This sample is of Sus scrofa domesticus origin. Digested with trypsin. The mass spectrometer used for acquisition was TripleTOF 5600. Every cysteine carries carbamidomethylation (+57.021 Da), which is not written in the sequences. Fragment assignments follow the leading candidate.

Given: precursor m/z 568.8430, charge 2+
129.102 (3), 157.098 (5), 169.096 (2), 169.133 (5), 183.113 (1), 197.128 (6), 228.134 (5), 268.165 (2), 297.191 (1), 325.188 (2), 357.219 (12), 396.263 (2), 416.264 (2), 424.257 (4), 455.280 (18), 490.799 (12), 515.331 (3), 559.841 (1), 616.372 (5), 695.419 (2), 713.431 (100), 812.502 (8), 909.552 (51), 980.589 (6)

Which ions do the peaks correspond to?
y(3) +LQR at 416.264, y(4) +V at 515.331, y(6) +PT at 713.431, y(6)²⁺ at 357.219, y(7) +V at 812.502, y(8) +P at 909.552, y(8)²⁺ at 455.280, y(9) +A at 980.589, y(9)²⁺ at 490.799, b(2) +GV at 157.098, b(3) +A at 228.134, b(4) +P at 325.188, b(5) +V at 424.257, y(6)-H2O at 695.419, a(2) at 129.102, a(4) at 297.191, a(5) at 396.263, prec-H2O²⁺ at 559.841, internal AP at 169.096, internal PV-CO at 169.133, internal PV at 197.128, internal VAP at 268.165

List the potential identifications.
1. GVAPVPTVLQR, very high, 99%

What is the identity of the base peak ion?
m/z 713.431 is identified as y(6), representing the last 6 residues (PTVLQR), charge 1+.

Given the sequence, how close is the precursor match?
With a calculated m/z of 568.8429, the error comes to +0.1 ppm.

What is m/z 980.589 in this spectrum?
m/z 980.589 is labelled y(9), which refers to the last 9 residues (APVPTVLQR), charge 1+.